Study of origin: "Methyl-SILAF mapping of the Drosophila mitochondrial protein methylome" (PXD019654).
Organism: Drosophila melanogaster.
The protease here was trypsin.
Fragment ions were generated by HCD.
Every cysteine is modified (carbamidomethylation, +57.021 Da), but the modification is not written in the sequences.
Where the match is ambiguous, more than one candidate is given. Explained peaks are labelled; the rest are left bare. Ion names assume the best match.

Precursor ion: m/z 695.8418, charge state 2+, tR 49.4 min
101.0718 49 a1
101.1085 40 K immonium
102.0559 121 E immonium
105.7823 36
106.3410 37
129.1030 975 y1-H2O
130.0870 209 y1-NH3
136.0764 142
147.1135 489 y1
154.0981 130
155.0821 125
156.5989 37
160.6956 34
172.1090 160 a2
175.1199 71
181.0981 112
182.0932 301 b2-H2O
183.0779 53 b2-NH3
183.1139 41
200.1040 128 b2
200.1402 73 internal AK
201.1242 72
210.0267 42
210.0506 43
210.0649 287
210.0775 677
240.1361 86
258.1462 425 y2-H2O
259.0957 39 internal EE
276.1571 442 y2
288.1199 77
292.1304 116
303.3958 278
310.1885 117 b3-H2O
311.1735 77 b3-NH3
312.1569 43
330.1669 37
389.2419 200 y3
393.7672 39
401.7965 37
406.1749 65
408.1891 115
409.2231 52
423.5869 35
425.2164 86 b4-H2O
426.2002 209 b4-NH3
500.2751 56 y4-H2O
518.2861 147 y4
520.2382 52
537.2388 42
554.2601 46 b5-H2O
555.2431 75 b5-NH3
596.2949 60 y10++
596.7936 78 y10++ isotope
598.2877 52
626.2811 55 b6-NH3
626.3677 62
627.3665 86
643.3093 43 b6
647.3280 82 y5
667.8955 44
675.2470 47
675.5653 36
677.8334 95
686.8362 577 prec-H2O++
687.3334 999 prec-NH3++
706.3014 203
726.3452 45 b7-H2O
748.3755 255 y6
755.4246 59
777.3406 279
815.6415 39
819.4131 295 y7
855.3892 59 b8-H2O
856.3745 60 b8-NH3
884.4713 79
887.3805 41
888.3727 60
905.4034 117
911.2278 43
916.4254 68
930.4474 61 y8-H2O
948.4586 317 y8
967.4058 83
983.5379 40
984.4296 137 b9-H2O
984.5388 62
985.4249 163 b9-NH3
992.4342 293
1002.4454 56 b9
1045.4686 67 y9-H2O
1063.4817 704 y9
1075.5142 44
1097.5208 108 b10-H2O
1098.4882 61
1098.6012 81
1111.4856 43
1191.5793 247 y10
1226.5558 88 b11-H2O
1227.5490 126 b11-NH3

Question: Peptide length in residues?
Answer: 12 residues in total.

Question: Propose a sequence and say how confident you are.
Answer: QAKDEATEEIEK
Conf.: confident, 99%
Further peaks fit a co-eluting peptide: LSEASQAADESER (2+), giving y1 = 175.1199; b2 = 201.1242; b3 = 330.1669; y4 = 520.2382; y6 = 706.3014; y7 = 777.3406; y8 = 905.4034; y9 = 992.4342